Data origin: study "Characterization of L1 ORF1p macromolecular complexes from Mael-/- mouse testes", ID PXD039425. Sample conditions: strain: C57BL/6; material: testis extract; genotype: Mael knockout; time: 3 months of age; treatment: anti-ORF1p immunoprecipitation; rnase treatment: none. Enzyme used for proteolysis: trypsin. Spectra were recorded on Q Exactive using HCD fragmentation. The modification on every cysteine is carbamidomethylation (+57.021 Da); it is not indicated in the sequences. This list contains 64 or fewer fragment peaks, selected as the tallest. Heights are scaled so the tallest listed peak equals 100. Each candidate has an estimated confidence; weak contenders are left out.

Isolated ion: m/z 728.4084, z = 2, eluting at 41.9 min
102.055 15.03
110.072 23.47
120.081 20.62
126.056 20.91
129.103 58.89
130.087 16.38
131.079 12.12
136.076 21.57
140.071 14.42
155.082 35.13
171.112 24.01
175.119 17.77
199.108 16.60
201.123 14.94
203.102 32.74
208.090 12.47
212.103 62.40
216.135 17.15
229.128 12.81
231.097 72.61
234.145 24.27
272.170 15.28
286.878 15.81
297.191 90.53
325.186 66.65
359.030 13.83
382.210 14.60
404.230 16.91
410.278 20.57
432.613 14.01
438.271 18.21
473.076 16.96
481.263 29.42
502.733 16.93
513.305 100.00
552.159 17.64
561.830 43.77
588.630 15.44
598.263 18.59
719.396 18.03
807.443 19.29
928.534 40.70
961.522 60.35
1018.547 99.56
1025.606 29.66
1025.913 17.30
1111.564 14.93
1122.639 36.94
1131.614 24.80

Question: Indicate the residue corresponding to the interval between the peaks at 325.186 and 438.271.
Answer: A gap of 113.085 fits leucine or isoleucine (L/I), residue mass 113.084.

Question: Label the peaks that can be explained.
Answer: {"175.119": "y1", "272.170": "y2", "807.443": "y8", "404.230": "y8^2", "961.522": "y10", "481.263": "y10^2", "1018.547": "y11", "1131.614": "y12", "155.082": "b2", "212.103": "b3", "325.186": "b4", "438.271": "b5", "297.191": "a4", "410.278": "a5", "719.396": "parent-H2O^2", "382.210": "int. PGLN"}

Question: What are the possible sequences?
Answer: PGGLLGPGPGPGLNPR (confidence 99%)

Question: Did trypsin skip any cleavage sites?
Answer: No.